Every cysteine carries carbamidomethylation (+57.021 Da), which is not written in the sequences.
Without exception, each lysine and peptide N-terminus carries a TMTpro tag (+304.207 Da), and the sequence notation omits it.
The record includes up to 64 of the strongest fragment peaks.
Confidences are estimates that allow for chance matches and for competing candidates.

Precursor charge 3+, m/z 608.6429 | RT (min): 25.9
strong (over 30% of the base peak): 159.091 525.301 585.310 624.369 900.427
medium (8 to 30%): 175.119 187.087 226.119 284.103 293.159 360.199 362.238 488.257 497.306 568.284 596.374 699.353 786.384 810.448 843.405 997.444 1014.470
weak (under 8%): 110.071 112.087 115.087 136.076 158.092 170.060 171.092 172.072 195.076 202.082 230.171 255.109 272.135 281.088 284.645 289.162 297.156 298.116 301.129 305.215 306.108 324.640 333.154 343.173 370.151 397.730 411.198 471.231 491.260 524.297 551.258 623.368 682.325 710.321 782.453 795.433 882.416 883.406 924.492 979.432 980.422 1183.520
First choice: GYVWNGGSNPQANR, 0.99
Chemical formula: C73[13C]7H119N23[15N]2O24
Theoretical neutral mass: 1822.9035 Da
Precursor error: +1.8 ppm
Cleavages seen: 13 of 13
Protein: Serine/threonine-protein kinase RIO1 (RIOK1, Q9BRS2)
Position in protein: 82-95
Order not fixed by the main ion series: none
Interpreted peaks: 112.087 (imm R-NH3) | 136.076 (imm Y) | 158.092 (y1-NH3) | 159.091 (imm W) | 172.072 (int(NG)) | 175.119 (y1) | 202.082 (int(SN)) | 226.119 (int(PQ)) | 272.135 (y2-NH3) | 284.645 (y5-NH3(2+)) | 289.162 (y2) | 293.159 (y5(2+)) | 297.156 (int(PQA)) | 301.129 (int(WN)) | 305.215 (cleaved tag) | 343.173 (y3-NH3) | 360.199 (y3) | 362.238 (b1) | 411.198 (int(NPQA)) | 471.231 (y4-NH3) | 488.257 (y4) | 497.306 (a2) | 525.301 (b2) | 568.284 (y5-NH3) | 585.310 (y5) | 596.374 (a3) | 624.369 (b3) | 682.325 (y6-NH3) | 699.353 (y6) | 782.453 (a4) | 786.384 (y7) | 810.448 (b4) | 843.405 (y8) | 882.416 (y9-H2O) | 883.406 (y9-NH3) | 900.427 (y9) | 924.492 (b5) | 997.444 (y10-NH3) | 1014.470 (y10) | 1183.520 (y11-NH3)

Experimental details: Derived from Homo sapiens. Sample conditions: material: cells. Enzyme used for proteolysis: trypsin. The experiment used HCD for fragmentation.